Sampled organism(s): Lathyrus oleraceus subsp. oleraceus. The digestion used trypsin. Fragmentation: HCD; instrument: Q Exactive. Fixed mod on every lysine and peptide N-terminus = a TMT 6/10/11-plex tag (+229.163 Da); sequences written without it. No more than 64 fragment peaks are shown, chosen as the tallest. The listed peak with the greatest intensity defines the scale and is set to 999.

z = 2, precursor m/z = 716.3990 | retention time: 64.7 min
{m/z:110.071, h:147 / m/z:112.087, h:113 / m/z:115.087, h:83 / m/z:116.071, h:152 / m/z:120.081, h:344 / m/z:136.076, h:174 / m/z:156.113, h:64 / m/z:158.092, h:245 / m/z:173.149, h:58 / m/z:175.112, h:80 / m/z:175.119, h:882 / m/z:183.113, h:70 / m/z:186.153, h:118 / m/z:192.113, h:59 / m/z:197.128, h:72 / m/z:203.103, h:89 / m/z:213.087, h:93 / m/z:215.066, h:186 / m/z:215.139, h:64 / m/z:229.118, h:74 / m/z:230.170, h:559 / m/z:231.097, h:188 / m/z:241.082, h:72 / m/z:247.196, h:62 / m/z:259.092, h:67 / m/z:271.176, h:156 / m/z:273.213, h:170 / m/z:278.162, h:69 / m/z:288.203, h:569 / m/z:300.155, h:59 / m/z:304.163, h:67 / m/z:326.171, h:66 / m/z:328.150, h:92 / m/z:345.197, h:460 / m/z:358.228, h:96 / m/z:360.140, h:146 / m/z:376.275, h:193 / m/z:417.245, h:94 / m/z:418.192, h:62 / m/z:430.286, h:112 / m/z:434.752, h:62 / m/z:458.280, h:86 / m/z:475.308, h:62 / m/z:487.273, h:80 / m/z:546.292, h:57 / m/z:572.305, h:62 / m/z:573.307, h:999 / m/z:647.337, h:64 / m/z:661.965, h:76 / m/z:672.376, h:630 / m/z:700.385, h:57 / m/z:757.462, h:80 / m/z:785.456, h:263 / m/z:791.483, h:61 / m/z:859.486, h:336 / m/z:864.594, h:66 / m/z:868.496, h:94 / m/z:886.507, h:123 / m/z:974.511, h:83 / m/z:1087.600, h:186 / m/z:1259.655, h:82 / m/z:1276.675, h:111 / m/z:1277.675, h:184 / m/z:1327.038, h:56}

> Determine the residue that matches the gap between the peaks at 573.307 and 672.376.
Difference 99.069, in line with valine (V) (residue mass 99.068).

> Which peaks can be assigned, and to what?
m/z 175.12: y1 +R
m/z 288.20: y2 +L
m/z 417.25: y3 +E
m/z 546.29: y4 +E
m/z 647.34: y5 +T
m/z 859.49: y7 +VI
m/z 974.51: y8 +D
m/z 1087.60: y9 +L
m/z 345.20: b1 +D
m/z 458.28: b2 +L
m/z 573.31: b3 +D
m/z 672.38: b4 +V
m/z 785.46: b5 +I
m/z 886.51: b6 +T
m/z 158.09: y1-NH3
m/z 271.18: y2-NH3
m/z 868.50: b6-H2O
m/z 430.29: a2
m/z 757.46: a5
m/z 197.13: int. IT-H2O
m/z 203.10: int. TE-CO
m/z 213.09: int. TE-H2O
m/z 215.14: int. IT
m/z 229.12: int. LD
m/z 231.10: int. TE
m/z 241.08: int. EE-H2O
m/z 259.09: int. EE
m/z 360.14: int. TEE
m/z 112.09: imm R-NH3
m/z 230.17: whole tag

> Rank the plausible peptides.
DLDVITEELR (confidence 0.99)

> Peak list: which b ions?
b1, b2, b3, b4, b5 and b6.

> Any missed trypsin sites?
No.

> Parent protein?
Obg-like ATPase 1 (KIW84_014590, A0A9D5BN33, Pisum sativum), residues 146 to 155.

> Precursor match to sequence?
Calculated m/z: 716.3983; error: +1.0 ppm.